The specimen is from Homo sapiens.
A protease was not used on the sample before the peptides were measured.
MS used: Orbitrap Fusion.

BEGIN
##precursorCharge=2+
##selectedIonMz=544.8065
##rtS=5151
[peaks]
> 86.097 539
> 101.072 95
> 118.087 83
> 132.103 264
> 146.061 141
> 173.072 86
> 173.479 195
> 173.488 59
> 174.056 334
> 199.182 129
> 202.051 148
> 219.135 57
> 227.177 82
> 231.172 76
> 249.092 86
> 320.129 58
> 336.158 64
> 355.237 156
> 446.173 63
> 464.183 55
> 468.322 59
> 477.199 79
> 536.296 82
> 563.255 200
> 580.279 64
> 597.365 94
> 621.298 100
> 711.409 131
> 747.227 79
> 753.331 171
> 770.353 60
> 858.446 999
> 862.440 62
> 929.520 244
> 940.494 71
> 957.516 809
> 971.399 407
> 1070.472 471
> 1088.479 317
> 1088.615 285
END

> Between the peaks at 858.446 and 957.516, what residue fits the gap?
Delta = 99.070; match: valine (V) (residue mass 99.068).

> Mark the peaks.
132.10 y1, 231.17 y2, 621.30 y5, 862.44 y7, 227.18 b2, 355.24 b3, 468.32 b4, 597.37 b5, 711.41 b6, 858.45 b7, 957.52 b8, 940.49 b8-NH3, 199.18 a2, 929.52 a8, 536.30 p-NH3(2+), 1088.62 p, 86.10 immonium L/I, 101.07 immonium Q

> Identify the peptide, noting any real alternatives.
LLQIENM[Oxidation]VL [99%]

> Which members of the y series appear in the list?
y1, y2, y5 and y7.